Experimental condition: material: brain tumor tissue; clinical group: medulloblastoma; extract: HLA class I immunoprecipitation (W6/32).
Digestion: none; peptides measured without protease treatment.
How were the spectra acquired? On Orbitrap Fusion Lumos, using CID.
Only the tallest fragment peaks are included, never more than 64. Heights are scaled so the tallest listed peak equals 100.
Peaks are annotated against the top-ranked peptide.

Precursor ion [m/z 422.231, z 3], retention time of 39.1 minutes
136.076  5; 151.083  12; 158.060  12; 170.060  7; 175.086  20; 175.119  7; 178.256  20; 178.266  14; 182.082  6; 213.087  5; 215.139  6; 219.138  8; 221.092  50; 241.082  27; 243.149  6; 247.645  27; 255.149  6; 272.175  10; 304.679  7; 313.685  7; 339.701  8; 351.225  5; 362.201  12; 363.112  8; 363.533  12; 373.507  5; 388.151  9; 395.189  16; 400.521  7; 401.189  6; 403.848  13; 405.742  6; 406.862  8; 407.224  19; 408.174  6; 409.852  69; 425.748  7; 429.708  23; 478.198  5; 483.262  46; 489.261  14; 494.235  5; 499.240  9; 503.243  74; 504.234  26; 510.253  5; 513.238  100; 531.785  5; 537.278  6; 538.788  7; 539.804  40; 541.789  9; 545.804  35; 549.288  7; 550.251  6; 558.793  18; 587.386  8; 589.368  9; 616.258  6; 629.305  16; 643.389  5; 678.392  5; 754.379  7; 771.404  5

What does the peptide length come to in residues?
Number of residues: 9.

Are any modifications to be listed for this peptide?
Nope.

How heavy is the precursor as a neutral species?
By the relation M = (m/z − 1.00728) × 3, M is 1263.671 Da.

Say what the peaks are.
483.262: y7++
539.804: y8++
247.645: y3++
272.175: a2
425.748: y6++
754.379: b6-NH3
182.082: y1
136.076: Imm-Y
771.404: b6

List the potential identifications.
WLDKIDRRY
How sure: firm

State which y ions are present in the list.
y1, y3, y6, y7 and y8.